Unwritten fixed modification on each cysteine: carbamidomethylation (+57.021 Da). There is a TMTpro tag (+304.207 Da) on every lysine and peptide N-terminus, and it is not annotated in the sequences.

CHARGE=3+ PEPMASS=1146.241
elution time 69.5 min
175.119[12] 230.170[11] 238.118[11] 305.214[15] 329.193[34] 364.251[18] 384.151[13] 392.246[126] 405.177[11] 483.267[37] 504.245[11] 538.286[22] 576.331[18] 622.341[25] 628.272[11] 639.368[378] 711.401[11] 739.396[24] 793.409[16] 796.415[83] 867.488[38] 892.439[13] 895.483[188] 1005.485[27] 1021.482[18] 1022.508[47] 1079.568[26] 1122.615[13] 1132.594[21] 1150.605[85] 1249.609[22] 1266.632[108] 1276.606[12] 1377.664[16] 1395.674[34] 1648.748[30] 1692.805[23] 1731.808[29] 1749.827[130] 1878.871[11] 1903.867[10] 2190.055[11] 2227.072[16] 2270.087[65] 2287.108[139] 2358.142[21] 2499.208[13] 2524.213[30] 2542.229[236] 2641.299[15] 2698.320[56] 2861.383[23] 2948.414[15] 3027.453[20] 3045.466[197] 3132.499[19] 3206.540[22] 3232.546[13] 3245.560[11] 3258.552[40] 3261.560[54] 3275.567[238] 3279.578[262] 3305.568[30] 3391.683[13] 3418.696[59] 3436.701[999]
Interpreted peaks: 3436.701 (precursor) | 639.368 (y6) | 2542.229 (y26) | 3045.466 (y31) | 895.483 (b6) | 2287.108 (y23) | 1749.827 (y18) | 392.246 (b1) | 1266.632 (y13) | 1150.605 (b9) | 796.415 (b5) | 2270.087 (y23-NH3) | 2698.320 (y28) | 1022.508 (y11) | 867.488 (a6) | 329.193 (y3) | 1395.674 (y14) | 2524.213 (y26-H2O) | 1731.808 (y18-H2O) | 1005.485 (y11-NH3) | 1079.568 (b8) | 622.341 (y6-NH3) | 739.396 (b4) | 1692.805 (y17) | 2861.383 (y29) | 538.286 (int(PPTLE)) | 1249.609 (y13-NH3) | 2358.142 (y24) | 1132.594 (b9-H2O) | 3027.453 (y31-H2O) | 576.331 (b3) | 364.251 (a1) | 1377.664 (y14-H2O) | 793.409 (y8-H2O) | 305.214 (whole tag) | 2641.299 (y27) | 2948.414 (y30) | 1122.615 (a9) | 384.151 (int(PGGGD)) | 175.119 (y1) | 3245.560 (b31-NH3) | 1878.871 (y19) | 2190.055 (y22) | 711.401 (a4) | 405.177 (int(PSYG)) | 504.245 (int(PSYGV))
Peptide candidates:
  SPSYGVPSAPPTLEGPAEEPFPGGGDGPRPGR	0.99
Modifications: only the fixed ones | Formula: C146[13C]7H231N39[15N]2O49 | Explained intensity: 79% | Backbone bonds with an ion: 18 of 31 | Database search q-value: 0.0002 | Order taken from the database: P7-S8, P11-L13, P16-E18, P20-F21, P22-D26, G27-R29, P30-G31

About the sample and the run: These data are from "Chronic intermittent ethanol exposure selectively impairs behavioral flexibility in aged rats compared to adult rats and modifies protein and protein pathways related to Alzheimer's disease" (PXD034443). The sample was sourced from Rattus norvegicus. The peptides come from proteins digested with trypsin. Measurements were performed with Q Exactive HF as the instrument.